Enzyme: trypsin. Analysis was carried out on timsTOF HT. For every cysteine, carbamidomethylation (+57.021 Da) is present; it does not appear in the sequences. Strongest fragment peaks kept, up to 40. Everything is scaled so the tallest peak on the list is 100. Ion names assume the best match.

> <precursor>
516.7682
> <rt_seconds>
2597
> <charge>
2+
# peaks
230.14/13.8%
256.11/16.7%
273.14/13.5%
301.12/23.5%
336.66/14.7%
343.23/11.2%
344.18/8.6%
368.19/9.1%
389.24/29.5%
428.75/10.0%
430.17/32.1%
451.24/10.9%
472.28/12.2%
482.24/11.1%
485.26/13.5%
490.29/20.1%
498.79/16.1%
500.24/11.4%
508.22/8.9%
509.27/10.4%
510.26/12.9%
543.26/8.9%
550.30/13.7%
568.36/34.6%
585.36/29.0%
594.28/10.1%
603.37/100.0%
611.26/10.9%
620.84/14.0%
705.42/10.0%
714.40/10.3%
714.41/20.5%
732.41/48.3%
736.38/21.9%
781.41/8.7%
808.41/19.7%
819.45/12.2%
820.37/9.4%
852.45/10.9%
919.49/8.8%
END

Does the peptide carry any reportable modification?
No, none to report.

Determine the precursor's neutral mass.
1031.522 Da = 2 × (m/z − 1.00728).

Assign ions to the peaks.
389.24 = y(3) | 490.29 = y(4) | 603.37 = y(5) | 732.41 = y(6) | 301.12 = b(2) | 430.17 = b(3) | 543.26 = b(4) | 472.28 = y(4)-H2O | 585.36 = y(5)-H2O | 714.40 = y(6)-H2O | 451.24 = y(7)-NH3++ | 273.14 = a(2) | 343.23 = int(LTK)

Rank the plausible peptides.
NWELTKLE, fairly confident

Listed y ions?
y3, y4, y5 and y6.

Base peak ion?
The ion y(5) accounts for m/z 603.37: the last 5 residues (LTKLE), charge 1+.

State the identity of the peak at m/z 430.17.
For m/z 430.17, the assignment is b(3): the first 3 residues (NWE), charge 1+.

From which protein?
DNA-directed RNA polymerase subunit Rpo1N (rpo1N, A0ABY6HPN1), residues 1019 to 1026.